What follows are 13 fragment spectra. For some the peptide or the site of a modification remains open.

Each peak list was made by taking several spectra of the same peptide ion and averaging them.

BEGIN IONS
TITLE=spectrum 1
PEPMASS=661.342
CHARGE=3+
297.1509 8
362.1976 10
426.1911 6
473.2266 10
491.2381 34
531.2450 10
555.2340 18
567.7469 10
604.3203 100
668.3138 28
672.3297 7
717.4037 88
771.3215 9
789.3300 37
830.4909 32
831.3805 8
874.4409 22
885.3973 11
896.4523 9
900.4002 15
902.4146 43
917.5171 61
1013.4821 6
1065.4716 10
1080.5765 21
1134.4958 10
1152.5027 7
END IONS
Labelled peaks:
y3 +TNK	362.1976
y4 +E	491.2381
y5 +L	604.3203
y6 +I	717.4037
y7 +L	830.4909
y8 +S	917.5171
y9 +Y	1080.5765
y15++	874.4409
b5	531.2450
b7 +EE	789.3300
b8 +L	902.4146
b9 +Y	1065.4716
b10 +S	1152.5027
y4-H2O	473.2266
b7-H2O	771.3215
b10-H2O	1134.4958
internal PAQ	297.1509
internal PAQE	426.1911
internal PAQEE	555.2340
internal PAQEEL	668.3138
Candidate: FSPAQEELYSLILETNK
Assignment confidence: 99%
Formula: C90H140N20O30; Matched intensity: 90%

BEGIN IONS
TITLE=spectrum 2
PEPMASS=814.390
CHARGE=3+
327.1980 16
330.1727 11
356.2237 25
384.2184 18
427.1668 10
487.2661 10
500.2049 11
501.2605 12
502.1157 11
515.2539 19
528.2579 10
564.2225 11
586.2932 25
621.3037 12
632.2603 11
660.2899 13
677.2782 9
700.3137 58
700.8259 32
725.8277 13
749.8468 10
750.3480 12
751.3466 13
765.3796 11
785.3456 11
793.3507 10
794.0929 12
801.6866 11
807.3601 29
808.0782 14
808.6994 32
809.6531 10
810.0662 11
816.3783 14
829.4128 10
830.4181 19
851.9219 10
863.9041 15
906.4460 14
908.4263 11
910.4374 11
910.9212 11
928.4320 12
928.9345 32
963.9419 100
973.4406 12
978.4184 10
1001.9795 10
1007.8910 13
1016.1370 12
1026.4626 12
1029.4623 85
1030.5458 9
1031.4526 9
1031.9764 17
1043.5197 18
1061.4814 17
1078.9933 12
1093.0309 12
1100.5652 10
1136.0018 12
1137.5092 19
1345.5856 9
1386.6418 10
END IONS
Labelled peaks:
y8	908.4263
y13++	700.3137
y14++ +V	749.8468
y15++ +D	807.3601
y16++ +I	863.9041
y17++ +E	928.4320
y18++ +A	963.9419
y19++ +M	1029.4623
y20++ +V	1078.9933
y21++ +N	1136.0018
b4	384.2184
b5 +M	515.2539
b6 +A	586.2932
a4	356.2237
a5	487.2661
precursor-NH3+++	808.6994
internal INV	327.1980
y13++ 13C	700.8259
y14++ 13C	750.3480
Candidate: GINVMAEIDVPGHAESWGNGYPK
Assignment confidence: 90%
Formula: C108H161N29O34S; Matched intensity: 49%

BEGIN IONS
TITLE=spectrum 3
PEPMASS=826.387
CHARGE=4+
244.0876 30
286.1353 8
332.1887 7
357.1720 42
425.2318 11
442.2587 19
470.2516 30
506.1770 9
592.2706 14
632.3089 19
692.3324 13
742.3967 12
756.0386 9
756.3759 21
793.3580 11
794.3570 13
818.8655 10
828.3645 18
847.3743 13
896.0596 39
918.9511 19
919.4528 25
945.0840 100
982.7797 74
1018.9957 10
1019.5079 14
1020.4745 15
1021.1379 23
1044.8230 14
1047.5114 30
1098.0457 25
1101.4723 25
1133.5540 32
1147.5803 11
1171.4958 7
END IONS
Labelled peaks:
y3 +GQK	332.1887
y7	742.3967
y11++	592.2706
y13++ +SL	692.3324
y15++ +SD	793.3580
y21++	1101.4723
y25+++	896.0596
y26+++ +F	945.0840
y27+++ +L	982.7797
y28+++ +L	1020.4745
b3 +GDA	244.0876
b4 +L	357.1720
b5 +L	470.2516
a5	442.2587
Candidate: GDALLFFSLHPDSTTDSDSLHGSC(cam)PAIEGQK
Assignment confidence: 90%
Formula: C142H216N38O51S; Matched intensity: 56%

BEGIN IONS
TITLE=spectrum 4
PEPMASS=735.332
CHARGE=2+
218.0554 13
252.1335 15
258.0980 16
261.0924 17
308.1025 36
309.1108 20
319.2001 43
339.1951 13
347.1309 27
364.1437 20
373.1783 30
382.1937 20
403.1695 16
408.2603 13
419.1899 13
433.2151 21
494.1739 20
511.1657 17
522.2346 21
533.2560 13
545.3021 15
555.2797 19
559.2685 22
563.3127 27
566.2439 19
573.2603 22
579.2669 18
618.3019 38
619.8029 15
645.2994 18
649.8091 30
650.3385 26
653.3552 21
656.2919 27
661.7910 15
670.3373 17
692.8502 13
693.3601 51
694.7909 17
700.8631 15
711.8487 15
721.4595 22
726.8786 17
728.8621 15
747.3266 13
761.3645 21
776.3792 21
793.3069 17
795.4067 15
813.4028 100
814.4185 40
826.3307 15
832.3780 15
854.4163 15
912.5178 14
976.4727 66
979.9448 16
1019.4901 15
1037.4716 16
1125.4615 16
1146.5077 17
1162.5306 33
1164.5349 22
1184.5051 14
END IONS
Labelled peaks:
y3 +ATK	319.2001
y5 +PF	563.3127
y6 +S	650.3385
y7 +Y	813.4028
y8 +Y	976.4727
y9 +W	1162.5306
y10++ +C(cam)	661.7910
b2 +FC(cam)	308.1025
b3 +W	494.1739
y5-H2O	545.3021
y7-H2O	795.4067
y9-NH3++	573.2603
y7 13C	814.4185
Candidate: FC(cam)WYYSPFATK
Assignment confidence: 99%
Formula: C73H92N14O17S; Matched intensity: 32%

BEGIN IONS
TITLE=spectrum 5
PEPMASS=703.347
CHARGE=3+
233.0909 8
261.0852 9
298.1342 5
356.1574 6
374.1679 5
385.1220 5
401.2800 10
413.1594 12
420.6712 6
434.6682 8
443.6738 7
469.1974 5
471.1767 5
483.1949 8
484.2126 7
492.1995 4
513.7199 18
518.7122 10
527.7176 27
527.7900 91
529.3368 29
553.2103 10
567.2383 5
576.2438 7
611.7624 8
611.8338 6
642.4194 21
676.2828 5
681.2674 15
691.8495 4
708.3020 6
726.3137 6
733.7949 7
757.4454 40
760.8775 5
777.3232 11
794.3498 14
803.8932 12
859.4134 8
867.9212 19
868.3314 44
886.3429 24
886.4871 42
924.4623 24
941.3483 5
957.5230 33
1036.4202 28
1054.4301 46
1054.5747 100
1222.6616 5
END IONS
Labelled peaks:
y3 +ILR	401.2800
y4 +Q	529.3368
y5 +I	642.4194
y6 +D	757.4454
y7 +E	886.4871
y8 +A	957.5230
y9 +P	1054.5747
y9++	527.7900
y11 +PA	1222.6616
y11++	611.8338
y12++ +C(cam)	691.8495
y14++ +SH	803.8932
y15++ +Q	867.9212
y16++ +I	924.4623
b2 +EM	261.0852
b3 +I	374.1679
b6 +QSH	726.3137
b7 +C(cam)	886.3429
b7++	443.6738
b8++ +P	492.1995
b9 +A	1054.4301
b9++	527.7176
b10++ +P	576.2438
b11++ +A	611.7624
b12++ +E	676.2828
b13++ +D	733.7949
y15-NH3++	859.4134
b3-H2O	356.1574
b4-H2O	484.2126
b6-H2O	708.3020
b7-H2O	868.3314
b7-H2O++	434.6682
b8-H2O++	483.1949
b9-H2O	1036.4202
b9-H2O++	518.7122
b10-H2O++	567.2383
a2	233.0909
internal PAE	298.1342
internal SHC(cam)	385.1220
internal PAED	413.1594
Candidate: EMIQSHC(cam)PAPAEDIQILR
Assignment confidence: 99%
Formula: C89H146N26O29S2; Matched intensity: 89%

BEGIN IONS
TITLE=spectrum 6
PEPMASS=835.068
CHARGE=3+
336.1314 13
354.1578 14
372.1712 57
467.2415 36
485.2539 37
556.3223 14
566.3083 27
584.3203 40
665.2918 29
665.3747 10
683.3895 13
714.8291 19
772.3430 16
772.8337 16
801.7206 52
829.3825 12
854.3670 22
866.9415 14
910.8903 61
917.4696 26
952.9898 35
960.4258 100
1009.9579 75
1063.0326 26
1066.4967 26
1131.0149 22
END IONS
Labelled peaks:
y10++	665.2918
y11++ +V	714.8291
y12++ +D	772.3430
y14++ +NY	910.8903
y15++ +V	960.4258
y16++ +V	1009.9579
y17++ +L	1066.4967
y18++ +E	1131.0149
b3 +ELE	372.1712
b4 +L	485.2539
b5 +V	584.3203
b6 +V	683.3895
b3-H2O	354.1578
b4-H2O	467.2415
b5-H2O	566.3083
b6-H2O	665.3747
a5	556.3223
precursor-NH3+++	829.3825
y12++ 13C	772.8337
Candidate: ELELVVNYDVPNHYEDYVHR
Assignment confidence: 90%
Formula: C113H163N29O36; Matched intensity: 77%

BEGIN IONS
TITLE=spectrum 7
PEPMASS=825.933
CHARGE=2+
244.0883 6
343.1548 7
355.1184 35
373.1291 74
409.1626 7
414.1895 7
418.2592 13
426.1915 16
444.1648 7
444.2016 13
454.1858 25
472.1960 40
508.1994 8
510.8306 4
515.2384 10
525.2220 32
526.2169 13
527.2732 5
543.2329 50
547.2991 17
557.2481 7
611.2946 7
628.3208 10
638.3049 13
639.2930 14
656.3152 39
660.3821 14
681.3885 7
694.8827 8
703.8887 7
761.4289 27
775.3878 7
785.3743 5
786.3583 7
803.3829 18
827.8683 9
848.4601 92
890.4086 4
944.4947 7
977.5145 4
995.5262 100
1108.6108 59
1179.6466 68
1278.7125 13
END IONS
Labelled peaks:
y4	418.2592
y5 +E	547.2991
y6 +I	660.3821
y7 +T	761.4289
y8 +S	848.4601
y9 +F	995.5262
y10 +L	1108.6108
y11 +A	1179.6466
y12 +V	1278.7125
y13++ +Q	703.8887
b3 +EDQ	373.1291
b4 +V	472.1960
b5 +A	543.2329
b6 +L	656.3152
b7 +F	803.3829
b8 +S	890.4086
y9-H2O	977.5145
y13-H2O++	694.8827
b3-H2O	355.1184
b4-H2O	454.1858
b5-H2O	525.2220
b6-H2O	638.3049
b6-NH3	639.2930
b7-H2O	785.3743
b7-NH3	786.3583
a4	444.2016
a5	515.2384
a6	628.3208
a7	775.3878
internal DQ	244.0883
internal DQV	343.1548
internal DQVA	414.1895
b5-H2O 13C	526.2169
Candidate: EDQVALFSTIETVAK
Assignment confidence: 99%
Formula: C73H119N17O26; Matched intensity: 91%

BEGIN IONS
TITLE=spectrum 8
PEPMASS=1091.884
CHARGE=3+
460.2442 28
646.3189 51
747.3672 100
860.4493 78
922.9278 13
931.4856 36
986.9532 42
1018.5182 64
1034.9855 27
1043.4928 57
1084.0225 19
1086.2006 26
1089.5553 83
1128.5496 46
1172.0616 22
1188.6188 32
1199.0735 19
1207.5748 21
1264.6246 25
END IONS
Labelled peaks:
y4	460.2442
y6 +TW	747.3672
y7 +I	860.4493
y8 +A	931.4856
y9 +S	1018.5182
y10 +A	1089.5553
y11 +V	1188.6188
b18++	922.9278
b19++ +Q	986.9532
b20++ +L	1043.4928
b22++ +VA	1128.5496
b23++ +S	1172.0616
b24++ +A	1207.5748
b20-NH3++	1034.9855
b21-H2O++	1084.0225
b24-NH3++	1199.0735
precursor-NH3+++	1086.2006
Candidate: ESSGATLHPTAIQVSSYDQLVASAITWQNAK
Assignment confidence: 90%
Formula: C143H225N39O49; Matched intensity: 90%

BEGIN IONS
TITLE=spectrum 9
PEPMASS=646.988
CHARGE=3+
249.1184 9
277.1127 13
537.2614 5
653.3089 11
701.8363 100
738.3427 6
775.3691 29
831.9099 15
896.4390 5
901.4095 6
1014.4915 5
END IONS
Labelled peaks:
y8	738.3427
y9 +Y	901.4095
y10 +L	1014.4915
y13++ +PGH	653.3089
y14++ +P	701.8363
y15++ +F	775.3691
y16++ +I	831.9099
y17++ +E	896.4390
b2 +FE	277.1127
b4 +IF	537.2614
a2	249.1184
Candidate: FEIFPPGHLYSSAGGGFR
Assignment confidence: 90%
Formula: C92H127N23O24; Matched intensity: 100%

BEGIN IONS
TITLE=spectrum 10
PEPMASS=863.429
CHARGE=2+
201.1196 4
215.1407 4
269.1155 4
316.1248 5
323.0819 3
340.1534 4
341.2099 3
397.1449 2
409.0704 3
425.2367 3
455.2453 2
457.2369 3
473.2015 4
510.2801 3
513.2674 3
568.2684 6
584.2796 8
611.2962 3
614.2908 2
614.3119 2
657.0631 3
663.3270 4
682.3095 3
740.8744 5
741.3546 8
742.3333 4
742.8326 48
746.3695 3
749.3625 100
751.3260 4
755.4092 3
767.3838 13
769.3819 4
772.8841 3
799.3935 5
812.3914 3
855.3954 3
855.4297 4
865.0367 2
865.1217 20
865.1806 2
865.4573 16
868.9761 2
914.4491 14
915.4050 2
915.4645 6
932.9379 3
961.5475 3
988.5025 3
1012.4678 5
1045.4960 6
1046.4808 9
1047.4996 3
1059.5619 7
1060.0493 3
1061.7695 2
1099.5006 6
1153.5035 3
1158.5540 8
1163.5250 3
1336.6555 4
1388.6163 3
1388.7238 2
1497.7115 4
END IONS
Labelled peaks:
y5	611.2962
y7 +GV	767.3838
y8 +F	914.4491
y9 +M	1045.4960
y10 +L	1158.5540
y14	1497.7115
y14++	749.3625
b6	568.2684
b8 +LM	812.3914
y14-NH3++	740.8744
b7-H2O	663.3270
a2	201.1196
internal PGNA	340.1534
internal PGNALM	584.2796
y8 13C	915.4645
Candidate: EVPGNALMFGVYEATK
Assignment confidence: 90%
Formula: C78H120N18O24S; Matched intensity: 43%

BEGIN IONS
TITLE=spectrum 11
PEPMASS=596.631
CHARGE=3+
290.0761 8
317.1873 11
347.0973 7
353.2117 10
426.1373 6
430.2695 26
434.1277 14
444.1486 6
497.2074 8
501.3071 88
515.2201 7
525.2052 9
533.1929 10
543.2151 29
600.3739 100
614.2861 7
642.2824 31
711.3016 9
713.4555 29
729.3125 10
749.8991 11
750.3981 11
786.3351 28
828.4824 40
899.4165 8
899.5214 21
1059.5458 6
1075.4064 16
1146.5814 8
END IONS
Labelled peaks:
y3 +AAR	317.1873
y4 +L	430.2695
y5 +A	501.3071
y6 +V	600.3739
y7 +I	713.4555
y8 +D	828.4824
y9 +A	899.5214
y10 +C(cam)	1059.5458
y11 +S	1146.5814
y15++	749.8991
b2 +EC(cam)	290.0761
b4 +PG	444.1486
b5 +V	543.2151
b6 +V	642.2824
b7 +S	729.3125
b10 +C(cam)AD	1075.4064
b4-H2O	426.1373
b5-H2O	525.2052
b7-H2O	711.3016
a5	515.2201
a6	614.2861
internal C(cam)AD	347.0973
internal PGVV	353.2117
internal SC(cam)AD	434.1277
y15++ 13C	750.3981
Candidate: EC(cam)PGVVSC(cam)ADIVALAAR
Assignment confidence: 99%
Formula: C74H126N22O25S2; Matched intensity: 91%

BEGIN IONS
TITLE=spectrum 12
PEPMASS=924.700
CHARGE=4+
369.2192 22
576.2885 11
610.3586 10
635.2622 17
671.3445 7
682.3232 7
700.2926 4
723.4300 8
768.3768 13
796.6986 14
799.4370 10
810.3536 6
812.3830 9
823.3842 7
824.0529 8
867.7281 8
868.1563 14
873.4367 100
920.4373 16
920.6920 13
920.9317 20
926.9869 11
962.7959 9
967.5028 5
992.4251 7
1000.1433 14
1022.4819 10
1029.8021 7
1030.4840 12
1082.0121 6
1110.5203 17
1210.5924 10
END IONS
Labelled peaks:
y3 +PPR	369.2192
y5 +IQ	610.3586
y8 +EDL	967.5028
y10 +NE	1210.5924
b7	812.3830
precursor-NH3++++	920.4373
precursor-NH3++++ 13C	920.6920
precursor-NH3++++ 13C2	920.9317
Candidate: EVFEGHLGGRPNQIGDAAGHEGASVNEEDLIQPPR
Assignment confidence: 60%

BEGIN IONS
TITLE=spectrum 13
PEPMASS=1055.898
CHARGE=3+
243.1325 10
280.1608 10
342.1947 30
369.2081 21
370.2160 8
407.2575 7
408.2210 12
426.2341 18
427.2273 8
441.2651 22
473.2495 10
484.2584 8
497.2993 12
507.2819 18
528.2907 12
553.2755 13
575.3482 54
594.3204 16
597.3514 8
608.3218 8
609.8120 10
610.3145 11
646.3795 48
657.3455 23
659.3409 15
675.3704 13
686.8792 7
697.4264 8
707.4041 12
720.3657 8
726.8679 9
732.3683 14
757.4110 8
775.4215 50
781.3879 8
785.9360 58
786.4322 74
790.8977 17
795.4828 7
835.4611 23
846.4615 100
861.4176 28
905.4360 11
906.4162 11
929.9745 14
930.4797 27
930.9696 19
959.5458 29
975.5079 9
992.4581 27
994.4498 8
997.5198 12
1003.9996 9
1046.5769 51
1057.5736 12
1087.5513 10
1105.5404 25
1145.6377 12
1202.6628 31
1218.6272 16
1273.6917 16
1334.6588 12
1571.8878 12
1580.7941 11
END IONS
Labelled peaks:
y3 +FLK	407.2575
y5 +PA	575.3482
y6 +A	646.3795
y7 +E	775.4215
y8 +A	846.4615
y9 +L	959.5458
y10 +S	1046.5769
y11 +V	1145.6377
y12 +G	1202.6628
y13 +A	1273.6917
y14++ +V	686.8792
y16++ +PT	785.9360
y17++ +V	835.4611
b2 +EL	243.1325
b3 +V	342.1947
b4 +V	441.2651
b5 +S	528.2907
b6 +F	675.3704
b7 +G	732.3683
b8 +E	861.4176
y7-H2O	757.4110
b6-H2O	657.3455
internal PTVA	369.2081
internal PTVAG	426.2341
internal PTVA 13C	370.2160
y16++ 13C	786.4322
Candidate: ELVVSFGEM(ox)LIDFVPTVAGVSLAEAPAFLK
Assignment confidence: 95%
Formula: C148H233N31O43S; Matched intensity: 62%

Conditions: Derived from Zea mays. Fragmentation was carried out by CID.